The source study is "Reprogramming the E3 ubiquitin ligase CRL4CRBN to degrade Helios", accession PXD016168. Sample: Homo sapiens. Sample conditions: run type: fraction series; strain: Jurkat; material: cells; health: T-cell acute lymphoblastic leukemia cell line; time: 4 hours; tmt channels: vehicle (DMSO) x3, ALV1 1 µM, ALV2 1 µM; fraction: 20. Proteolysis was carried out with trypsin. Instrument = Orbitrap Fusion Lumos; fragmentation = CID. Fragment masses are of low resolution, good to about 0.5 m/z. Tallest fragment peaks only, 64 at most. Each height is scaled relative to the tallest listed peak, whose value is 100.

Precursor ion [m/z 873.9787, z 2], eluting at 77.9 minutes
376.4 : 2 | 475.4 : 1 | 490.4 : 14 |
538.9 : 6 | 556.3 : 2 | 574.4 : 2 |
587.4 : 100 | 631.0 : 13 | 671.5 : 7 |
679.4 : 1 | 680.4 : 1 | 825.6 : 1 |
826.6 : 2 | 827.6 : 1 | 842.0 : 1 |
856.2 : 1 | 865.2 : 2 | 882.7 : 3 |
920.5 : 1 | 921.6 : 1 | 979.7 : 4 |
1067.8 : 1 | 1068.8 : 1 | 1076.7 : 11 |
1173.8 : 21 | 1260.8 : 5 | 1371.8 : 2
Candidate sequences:
#1 EDEISPPPPNPVVK[TMT6plex] [very high]
Mods: a TMT 6/10/11-plex tag on K14
Formula: C76[13C]4H128N17[15N]O25
Theoretical neutral mass: 1745.9403 Da
Mass error: +1.5 ppm
Bond coverage: 7 of 13
Protein match: cAMP-dependent protein kinase type I-alpha regulatory subunit (PRKAR1A, P10644)
Residues: 79-92
Protein's organism: Homo sapiens
Identified fragments:
- y1, 376.4
- y2, 475.4
- y6, 882.7
- y7, 979.7
- y7²⁺, 490.4
- y8, 1076.7
- y8²⁺, 538.9
- y9, 1173.8
- y9²⁺, 587.4
- y10, 1260.8
- y10²⁺, 631.0
- b5, 574.4
- b13, 1371.8
- b5-H2O, 556.3